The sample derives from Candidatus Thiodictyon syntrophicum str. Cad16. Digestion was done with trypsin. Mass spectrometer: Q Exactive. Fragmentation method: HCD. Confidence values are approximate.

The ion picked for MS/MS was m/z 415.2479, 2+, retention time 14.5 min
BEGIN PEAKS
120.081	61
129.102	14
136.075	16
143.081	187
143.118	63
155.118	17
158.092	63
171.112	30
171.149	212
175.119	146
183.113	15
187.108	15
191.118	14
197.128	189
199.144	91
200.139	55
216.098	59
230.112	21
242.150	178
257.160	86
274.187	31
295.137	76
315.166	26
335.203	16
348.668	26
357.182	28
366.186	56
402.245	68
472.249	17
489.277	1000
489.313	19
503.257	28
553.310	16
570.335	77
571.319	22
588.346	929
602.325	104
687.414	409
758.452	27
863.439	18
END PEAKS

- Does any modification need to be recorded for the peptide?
  No reportable modification.

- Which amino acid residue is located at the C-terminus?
  Arginine, i.e. R.

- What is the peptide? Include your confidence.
  AAVVSQVR
Certainty: very strong

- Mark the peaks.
  175.119 is y1 | 274.187 is y2 | 402.245 is y3 | 489.277 is y4 | 588.346 is y5 | 687.414 is y6 | 758.452 is y7 | 143.081 is b2 | 242.150 is b3 | 158.092 is y1-NH3 | 257.160 is y2-NH3 | 472.249 is y4-NH3 | 570.335 is y5-H2O | 571.319 is y5-NH3 | 335.203 is y6-H2O++ | 143.118 is internal-AV-CO | 171.112 is internal-AV | 171.149 is internal-VV-CO | 187.108 is internal-VS | 199.144 is internal-VV | 216.098 is internal-SQ | 315.166 is internal-VSQ

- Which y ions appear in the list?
  y1, y2, y3, y4, y5, y6 and y7.

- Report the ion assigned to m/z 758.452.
  m/z 758.452 is identified as y7, representing the last 7 residues (AVVSQVR), charge 1+.